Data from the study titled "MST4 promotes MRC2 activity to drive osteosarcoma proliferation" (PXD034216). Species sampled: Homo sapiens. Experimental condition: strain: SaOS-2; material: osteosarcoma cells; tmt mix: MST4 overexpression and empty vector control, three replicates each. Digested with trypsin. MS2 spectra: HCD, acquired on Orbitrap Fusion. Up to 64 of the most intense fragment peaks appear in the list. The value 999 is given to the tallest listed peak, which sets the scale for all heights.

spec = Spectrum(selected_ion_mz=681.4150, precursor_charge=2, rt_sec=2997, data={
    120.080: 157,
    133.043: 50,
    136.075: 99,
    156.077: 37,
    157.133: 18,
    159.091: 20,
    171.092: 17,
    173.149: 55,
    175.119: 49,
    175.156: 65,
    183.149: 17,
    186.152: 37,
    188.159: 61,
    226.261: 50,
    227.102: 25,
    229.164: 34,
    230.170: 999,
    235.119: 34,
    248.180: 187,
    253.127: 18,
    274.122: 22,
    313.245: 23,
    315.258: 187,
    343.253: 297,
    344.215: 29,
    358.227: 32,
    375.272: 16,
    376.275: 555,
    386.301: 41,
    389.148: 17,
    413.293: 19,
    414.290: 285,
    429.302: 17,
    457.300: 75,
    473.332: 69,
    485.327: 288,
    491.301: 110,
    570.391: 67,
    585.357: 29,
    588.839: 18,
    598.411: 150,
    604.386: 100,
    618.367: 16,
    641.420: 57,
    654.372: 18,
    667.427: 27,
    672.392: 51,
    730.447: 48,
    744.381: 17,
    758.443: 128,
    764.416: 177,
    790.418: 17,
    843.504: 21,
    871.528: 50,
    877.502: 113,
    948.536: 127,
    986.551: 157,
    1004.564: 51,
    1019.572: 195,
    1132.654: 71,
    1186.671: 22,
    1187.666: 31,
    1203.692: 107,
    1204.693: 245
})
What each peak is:
y1 +K[TMT6plex] 376.28
y2 +D 491.30
y3 +L 604.39
y4 +C[Carbamidomethyl] 764.42
y5 +L 877.50
y6 +A 948.54
y7 +A 1019.57
b1 +[TMT6plex]-L 343.25
b2 +A 414.29
b3 +A 485.33
b4 +L 598.41
b5 +C[Carbamidomethyl] 758.44
b6 +L 871.53
b7 +D 986.55
a1 315.26
a5 730.45
internal LC[Carbamidomethyl] 274.12
internal C[Carbamidomethyl]LD 389.15
imm. C(cam) 133.04
intact tag 230.17
Peptide call: [TMT6plex]-LAALC[Carbamidomethyl]LDK[TMT6plex] (confidence 99%)
Modifications: a TMT 6/10/11-plex tag on the N-terminus, carbamidomethylation on C5 and a TMT 6/10/11-plex tag on K8
Elemental formula: C55[13C]8H110N12[15N]2O16S
Mass error: +0.0 ppm
Intensity explained: 65%
Protein's organism: Homo sapiens
Neutral mass: 1360.815 Da
Order not shown by the fragments: none